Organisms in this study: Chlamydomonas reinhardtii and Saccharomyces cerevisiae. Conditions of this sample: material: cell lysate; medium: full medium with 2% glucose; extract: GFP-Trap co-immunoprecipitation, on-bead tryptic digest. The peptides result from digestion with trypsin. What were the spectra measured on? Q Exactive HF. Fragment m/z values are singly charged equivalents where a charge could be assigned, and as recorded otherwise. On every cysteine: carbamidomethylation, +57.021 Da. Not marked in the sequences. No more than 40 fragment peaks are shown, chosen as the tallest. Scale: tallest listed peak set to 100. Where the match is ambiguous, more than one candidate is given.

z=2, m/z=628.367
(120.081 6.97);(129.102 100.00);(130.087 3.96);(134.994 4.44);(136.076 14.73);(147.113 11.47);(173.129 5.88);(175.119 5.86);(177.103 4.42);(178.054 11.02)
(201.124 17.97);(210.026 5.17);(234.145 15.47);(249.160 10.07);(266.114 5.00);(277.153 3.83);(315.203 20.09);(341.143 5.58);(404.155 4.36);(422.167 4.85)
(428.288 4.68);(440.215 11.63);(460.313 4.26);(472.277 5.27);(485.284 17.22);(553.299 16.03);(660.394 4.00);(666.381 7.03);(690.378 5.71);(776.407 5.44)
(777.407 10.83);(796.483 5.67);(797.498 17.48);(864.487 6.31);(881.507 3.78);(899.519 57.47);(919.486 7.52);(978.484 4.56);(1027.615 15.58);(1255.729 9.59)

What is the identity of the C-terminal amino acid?
That is lysine (K).

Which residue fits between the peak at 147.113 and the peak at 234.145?
Gap of 87.032 observed, consistent with residue mass 87.032 for serine (S).

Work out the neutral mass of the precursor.
A neutral mass of 1254.719 Da follows from (m/z − 1.00728) × 2.

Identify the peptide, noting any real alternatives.
DLKPENVLISK
Probability correct: 99%

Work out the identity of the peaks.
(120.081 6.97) [unassigned];(129.102 100.00) [y1-18];(130.087 3.96) [y1-17];(134.994 4.44) [unassigned];(136.076 14.73) [unassigned];(147.113 11.47) [y1];(173.129 5.88) [unassigned];(175.119 5.86) [unassigned];(177.103 4.42) [unassigned];(178.054 11.02) [unassigned]
(201.124 17.97) [a2];(210.026 5.17) [unassigned];(234.145 15.47) [y2];(249.160 10.07) [unassigned];(266.114 5.00) [unassigned];(277.153 3.83) [unassigned];(315.203 20.09) [unassigned];(341.143 5.58) [internal-PEN];(404.155 4.36) [unassigned];(422.167 4.85) [unassigned]
(428.288 4.68) [unassigned];(440.215 11.63) [internal-PENV];(460.313 4.26) [y4];(472.277 5.27) [unassigned];(485.284 17.22) [unassigned];(553.299 16.03) [internal-PENVL];(660.394 4.00) [unassigned];(666.381 7.03) [internal-PENVLI];(690.378 5.71) [unassigned];(776.407 5.44) [unassigned]
(777.407 10.83) [unassigned];(796.483 5.67) [unassigned];(797.498 17.48) [unassigned];(864.487 6.31) [unassigned];(881.507 3.78) [y8-18];(899.519 57.47) [y8];(919.486 7.52) [unassigned];(978.484 4.56) [unassigned];(1027.615 15.58) [y9];(1255.729 9.59) [precursor]

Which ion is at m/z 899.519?
Ion: y8. m/z: 899.519. Corresponds to the last 8 residues (PENVLISK), charge 1+.

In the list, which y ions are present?
y1, y2, y4, y8 and y9.

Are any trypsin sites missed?
None present.

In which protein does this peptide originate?
Serine/threonine-protein kinase PTK2/STK2 (PTK2, P47116, Saccharomyces cerevisiae), residues 388 to 398.